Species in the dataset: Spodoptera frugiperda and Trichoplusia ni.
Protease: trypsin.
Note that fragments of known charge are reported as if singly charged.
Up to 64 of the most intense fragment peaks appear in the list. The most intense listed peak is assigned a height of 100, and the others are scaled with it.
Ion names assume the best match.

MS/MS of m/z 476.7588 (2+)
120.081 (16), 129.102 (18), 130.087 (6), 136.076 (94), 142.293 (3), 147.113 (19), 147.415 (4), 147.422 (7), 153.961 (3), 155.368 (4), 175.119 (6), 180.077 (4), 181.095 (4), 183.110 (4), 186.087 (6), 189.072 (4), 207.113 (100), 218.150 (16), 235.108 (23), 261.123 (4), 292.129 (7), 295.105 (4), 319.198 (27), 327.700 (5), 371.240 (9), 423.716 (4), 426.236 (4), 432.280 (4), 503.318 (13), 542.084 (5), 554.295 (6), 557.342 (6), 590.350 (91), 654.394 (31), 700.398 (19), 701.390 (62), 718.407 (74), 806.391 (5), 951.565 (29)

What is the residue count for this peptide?
9 residues in total.

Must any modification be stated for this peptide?
None to report.

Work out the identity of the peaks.
y1 147.113
y2 218.150
y3 319.198
y4 432.280
y5 503.318
y6 590.350
y7 718.407
b2 235.108
y1-H2O 129.102
y1-NH3 130.087
y7-H2O 700.398
a2 207.113
YQ internal 292.129
Y immonium 136.076

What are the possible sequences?
1. AYQSALTAK [99%]

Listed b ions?
b2.

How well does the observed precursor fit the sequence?
The calculated value is m/z 476.7585, and the resulting error is +0.5 ppm.

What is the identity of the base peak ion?
The ion a2 gives the peak at m/z 207.113; it corresponds to the first 2 residues (AY), charge 1+, minus CO.

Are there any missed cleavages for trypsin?
No missed cleavages.